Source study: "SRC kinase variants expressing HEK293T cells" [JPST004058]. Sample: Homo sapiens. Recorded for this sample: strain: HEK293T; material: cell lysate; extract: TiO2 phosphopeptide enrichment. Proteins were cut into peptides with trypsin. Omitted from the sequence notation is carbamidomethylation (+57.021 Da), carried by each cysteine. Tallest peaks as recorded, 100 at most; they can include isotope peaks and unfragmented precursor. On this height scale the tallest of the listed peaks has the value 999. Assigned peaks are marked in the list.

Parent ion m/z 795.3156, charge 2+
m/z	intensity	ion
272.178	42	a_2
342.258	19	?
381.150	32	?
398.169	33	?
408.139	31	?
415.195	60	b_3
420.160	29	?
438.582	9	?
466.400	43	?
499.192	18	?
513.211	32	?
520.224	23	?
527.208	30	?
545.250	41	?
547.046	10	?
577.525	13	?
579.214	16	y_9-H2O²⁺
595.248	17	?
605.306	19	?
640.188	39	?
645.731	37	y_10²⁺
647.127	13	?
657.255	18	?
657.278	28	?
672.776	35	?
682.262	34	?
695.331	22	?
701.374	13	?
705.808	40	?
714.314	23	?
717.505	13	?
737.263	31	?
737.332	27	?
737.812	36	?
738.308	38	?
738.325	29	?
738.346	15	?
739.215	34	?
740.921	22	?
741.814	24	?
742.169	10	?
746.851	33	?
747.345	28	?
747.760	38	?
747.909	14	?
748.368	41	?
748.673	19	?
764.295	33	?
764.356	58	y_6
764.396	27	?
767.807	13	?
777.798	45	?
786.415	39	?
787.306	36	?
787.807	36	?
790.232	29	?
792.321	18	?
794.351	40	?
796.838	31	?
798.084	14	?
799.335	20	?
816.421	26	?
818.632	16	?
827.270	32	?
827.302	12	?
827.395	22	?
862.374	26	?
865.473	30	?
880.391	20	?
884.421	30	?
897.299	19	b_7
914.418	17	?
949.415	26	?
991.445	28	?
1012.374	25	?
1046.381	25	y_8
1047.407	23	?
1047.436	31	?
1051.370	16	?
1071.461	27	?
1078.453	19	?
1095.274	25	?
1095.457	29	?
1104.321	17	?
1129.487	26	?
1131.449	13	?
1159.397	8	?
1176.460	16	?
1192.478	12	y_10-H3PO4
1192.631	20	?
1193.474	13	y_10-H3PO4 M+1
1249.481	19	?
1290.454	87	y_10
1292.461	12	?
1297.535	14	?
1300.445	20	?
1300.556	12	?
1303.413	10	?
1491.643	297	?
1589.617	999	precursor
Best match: WLDES(ph)DAEM(ox)ELR (prob. 0.90)
Mods: phosphorylation on S5 and oxidation on M9 | Elemental formula: C63H97N16O28PS | Intensity explained: 36% | Cleavages seen: 5 of 11 | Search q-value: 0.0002 | Protein match: Very-long-chain (3R)-3-hydroxyacyl-CoA dehydratase 3 (HACD3, Q9P035) | Stretches of unproven order: W1-L2, S5-D6, E8-R12